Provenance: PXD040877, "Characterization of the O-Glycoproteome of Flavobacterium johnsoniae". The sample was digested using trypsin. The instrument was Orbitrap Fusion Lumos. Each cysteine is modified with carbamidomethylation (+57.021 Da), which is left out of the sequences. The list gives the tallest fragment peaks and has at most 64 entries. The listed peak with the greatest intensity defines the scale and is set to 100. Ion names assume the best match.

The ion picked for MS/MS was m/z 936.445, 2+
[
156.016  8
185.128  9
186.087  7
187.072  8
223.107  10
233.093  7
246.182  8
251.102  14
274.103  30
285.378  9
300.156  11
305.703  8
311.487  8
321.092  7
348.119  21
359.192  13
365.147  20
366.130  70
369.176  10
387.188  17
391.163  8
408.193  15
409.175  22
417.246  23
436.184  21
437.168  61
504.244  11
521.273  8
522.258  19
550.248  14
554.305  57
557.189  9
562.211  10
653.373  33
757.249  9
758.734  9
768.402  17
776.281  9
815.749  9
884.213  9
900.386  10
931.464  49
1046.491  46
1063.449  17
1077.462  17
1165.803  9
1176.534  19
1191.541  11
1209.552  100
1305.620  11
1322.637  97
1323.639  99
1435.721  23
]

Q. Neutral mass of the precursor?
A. Evaluating 2 × (m/z − 1.00728) gives 1870.875 Da.

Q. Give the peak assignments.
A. 1209.552: y10 | 1323.639: y11 isotope | 1322.637: y11 | 366.130: b3 | 437.168: b4 | 554.305: y5 | 931.464: y8 | 1046.491: y9 | 653.373: y6 | 274.103: internal SN[+0.9840]A | 1435.721: y12 | 417.246: y4 | 409.175: a4 | 348.119: b3-18 | 522.258: a5 | 387.188: internal SN[+0.9840]AI | 768.402: y7 | 251.102: b2 | 550.248: b5 | 300.156: internal N[+0.9840]AI | 1191.541: y10-18 | 1305.620: y11-17 | 223.107: a2 | 557.189: internal YDYD | 185.128: internal AI | 246.182: y2 | 187.072: internal N[+0.9840]A | 233.093: b2-18

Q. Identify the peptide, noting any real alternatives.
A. YSN[+0.9840]AILYDYDVHGNVK
P(correct): 99%

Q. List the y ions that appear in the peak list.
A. y2, y4, y5, y6, y7, y8, y9, y10, y11 and y12.

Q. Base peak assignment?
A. Peak at m/z 1209.552, assigned y10: the last 10 residues (YDYDVHGNVK), charge 1+.

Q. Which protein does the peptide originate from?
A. YD repeat protein (Fjoh_0606, A5FMC0), residues 2377 to 2392.